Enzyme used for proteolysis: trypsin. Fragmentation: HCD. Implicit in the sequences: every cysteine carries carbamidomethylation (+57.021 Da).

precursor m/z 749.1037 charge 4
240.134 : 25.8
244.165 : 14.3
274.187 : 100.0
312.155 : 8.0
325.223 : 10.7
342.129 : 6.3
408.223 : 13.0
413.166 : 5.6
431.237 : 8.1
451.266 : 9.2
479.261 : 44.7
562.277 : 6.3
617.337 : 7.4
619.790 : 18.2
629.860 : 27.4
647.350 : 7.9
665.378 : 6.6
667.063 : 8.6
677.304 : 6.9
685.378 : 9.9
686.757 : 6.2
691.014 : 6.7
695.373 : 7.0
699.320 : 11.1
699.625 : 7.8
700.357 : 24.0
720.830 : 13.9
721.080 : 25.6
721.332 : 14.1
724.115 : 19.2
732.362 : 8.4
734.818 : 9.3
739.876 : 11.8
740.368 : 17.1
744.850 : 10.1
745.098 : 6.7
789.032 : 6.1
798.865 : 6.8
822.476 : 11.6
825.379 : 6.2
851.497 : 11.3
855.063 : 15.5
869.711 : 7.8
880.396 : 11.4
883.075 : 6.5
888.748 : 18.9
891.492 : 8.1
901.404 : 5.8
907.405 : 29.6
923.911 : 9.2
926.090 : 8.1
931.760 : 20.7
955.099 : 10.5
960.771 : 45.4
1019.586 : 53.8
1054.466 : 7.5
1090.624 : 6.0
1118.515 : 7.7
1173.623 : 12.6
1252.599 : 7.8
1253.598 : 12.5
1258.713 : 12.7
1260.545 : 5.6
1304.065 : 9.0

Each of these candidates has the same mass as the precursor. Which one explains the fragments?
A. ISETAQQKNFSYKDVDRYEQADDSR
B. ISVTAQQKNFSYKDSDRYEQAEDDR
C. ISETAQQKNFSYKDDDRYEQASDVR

The peptide is ISETAQQKNFSYKDDDRYEQASDVR (C).

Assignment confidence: almost certain, 99%
Peak assignments: 274.187 -> y2, 312.155 -> b3-H2O, 562.277 -> y9++, 619.790 -> y10++, 677.304 -> y11++, 720.830 -> y24++++, 721.080 -> y24++++ M+1, 721.332 -> y24++++ M+2, 734.818 -> y12++, 744.850 -> precursor-NH3++++, 745.098 -> precursor-NH3++++ M+1, 798.865 -> y13++, 855.063 -> y21+++, 880.396 -> y14++, 888.748 -> y22+++, 907.405 -> b23+++, 923.911 -> y15++, 931.760 -> y23+++, 960.771 -> y24+++, 1054.466 -> y17++, 1118.515 -> y18++